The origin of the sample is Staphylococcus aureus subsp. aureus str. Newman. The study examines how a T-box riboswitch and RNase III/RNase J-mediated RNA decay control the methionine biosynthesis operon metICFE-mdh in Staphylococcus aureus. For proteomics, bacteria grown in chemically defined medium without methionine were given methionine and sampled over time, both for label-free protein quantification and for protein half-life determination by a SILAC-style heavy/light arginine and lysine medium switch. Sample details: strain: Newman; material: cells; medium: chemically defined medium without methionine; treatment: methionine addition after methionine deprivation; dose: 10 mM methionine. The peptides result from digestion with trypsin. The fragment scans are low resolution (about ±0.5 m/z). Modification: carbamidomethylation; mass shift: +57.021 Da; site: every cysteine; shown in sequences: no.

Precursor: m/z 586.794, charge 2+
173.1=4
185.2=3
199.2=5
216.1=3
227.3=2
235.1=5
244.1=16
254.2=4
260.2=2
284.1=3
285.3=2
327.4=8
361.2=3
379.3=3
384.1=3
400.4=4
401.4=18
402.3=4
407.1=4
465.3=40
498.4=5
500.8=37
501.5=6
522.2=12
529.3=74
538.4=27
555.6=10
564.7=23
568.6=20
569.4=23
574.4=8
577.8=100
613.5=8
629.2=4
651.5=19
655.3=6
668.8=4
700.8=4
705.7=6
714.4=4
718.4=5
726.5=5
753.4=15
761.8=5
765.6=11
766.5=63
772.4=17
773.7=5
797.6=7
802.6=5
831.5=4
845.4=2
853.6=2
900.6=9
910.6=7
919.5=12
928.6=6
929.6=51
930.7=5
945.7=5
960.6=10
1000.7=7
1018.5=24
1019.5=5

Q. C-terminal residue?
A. The residue is lysine (K).

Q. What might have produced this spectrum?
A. DGAYDIHFVK[Label:13C(6)15N(2)] (almost certain, 99%)

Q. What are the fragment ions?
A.
| m/z | ion |
|---|---|
| 577.8 | p-H2O++ |
| 529.3 | y9++ |
| 766.5 | y6 |
| 929.6 | y7 |
| 465.3 | y7++ |
| 500.8 | y8++ |
| 538.4 | y4 |
| 1018.5 | b9 |
| 651.5 | y5 |
| 401.4 | y3 |
| 772.4 | b7 |
| 244.1 | b3 |
| 919.5 | b8 |
| 522.2 | b5 |
| 930.7 | y7 isotope |
| 1019.5 | b9 isotope |
| 402.3 | y3 isotope |
| 254.2 | y2 |
| 173.1 | b2 |
| 216.1 | a3 |
| 379.3 | a4 |